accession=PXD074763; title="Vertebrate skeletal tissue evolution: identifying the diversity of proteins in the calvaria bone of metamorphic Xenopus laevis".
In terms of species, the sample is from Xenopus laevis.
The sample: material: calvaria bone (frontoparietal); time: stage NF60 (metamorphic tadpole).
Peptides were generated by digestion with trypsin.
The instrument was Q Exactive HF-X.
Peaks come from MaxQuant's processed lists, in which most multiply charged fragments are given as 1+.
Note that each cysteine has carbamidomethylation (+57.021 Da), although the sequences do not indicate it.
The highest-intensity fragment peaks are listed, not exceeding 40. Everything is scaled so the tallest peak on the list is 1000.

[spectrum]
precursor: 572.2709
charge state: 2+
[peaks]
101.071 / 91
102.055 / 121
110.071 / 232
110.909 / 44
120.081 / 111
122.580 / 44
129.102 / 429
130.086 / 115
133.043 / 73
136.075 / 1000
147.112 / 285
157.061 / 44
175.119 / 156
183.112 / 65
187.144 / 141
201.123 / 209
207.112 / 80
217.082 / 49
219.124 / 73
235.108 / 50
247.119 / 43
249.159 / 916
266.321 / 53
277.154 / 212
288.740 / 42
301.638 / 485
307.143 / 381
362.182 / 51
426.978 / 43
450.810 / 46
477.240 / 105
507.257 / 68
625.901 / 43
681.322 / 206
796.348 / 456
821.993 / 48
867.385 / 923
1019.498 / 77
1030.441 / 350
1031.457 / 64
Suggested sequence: IYADSSSICK [high, 99%]
Modifications: only the fixed ones; Mass error: -0.5 ppm; Share of listed intensity explained: 73%; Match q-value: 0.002; Measured neutral mass: 1142.527 Da; Residues the ladder does not order: S7-I8
Assigned peaks:
y1-H2O 129.102
y1-NH3 130.086
immonium C(cam) 133.043
immonium Y 136.075
y1 147.112
internal-SI-H2O 183.112
internal-SI 201.123
internal-YA-CO 207.112
internal-YA 235.108
a2 249.159
b2 277.154
y2 307.143
y4 507.257
y6 681.322
y7 796.348
y8 867.385
y9 1030.441